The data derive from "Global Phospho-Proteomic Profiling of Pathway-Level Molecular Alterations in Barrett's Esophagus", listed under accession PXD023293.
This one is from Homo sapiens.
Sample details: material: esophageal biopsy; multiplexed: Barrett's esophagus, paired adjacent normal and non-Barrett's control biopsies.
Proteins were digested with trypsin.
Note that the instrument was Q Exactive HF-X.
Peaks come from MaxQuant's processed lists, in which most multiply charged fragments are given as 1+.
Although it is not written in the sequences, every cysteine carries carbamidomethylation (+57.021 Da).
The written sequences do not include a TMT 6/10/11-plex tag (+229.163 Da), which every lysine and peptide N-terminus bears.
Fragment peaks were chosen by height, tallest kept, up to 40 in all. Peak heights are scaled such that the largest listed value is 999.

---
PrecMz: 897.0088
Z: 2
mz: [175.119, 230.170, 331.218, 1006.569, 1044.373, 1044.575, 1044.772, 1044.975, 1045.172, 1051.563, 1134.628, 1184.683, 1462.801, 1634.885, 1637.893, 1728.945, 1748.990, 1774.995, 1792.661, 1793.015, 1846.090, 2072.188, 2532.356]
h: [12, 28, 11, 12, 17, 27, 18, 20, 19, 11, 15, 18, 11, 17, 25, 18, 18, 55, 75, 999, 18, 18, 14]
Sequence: TTNIQGINLLFSSR
Assignment confidence: 90%
PTMs: only the fixed ones
Chemical formula: C76[13C]4H134N21[15N]O24
Calculated monoisotopic mass: 1792.0046 Da
Intensity explained: 75%
Precursor neutral mass: 1792.003 Da
Annotation: 1793.015 = p | 230.170 = cleaved tag | 1184.683 = b9 | 1134.628 = y10 | 175.119 = y1 | 1006.569 = y9 | 1462.801 = y13 | 331.218 = b1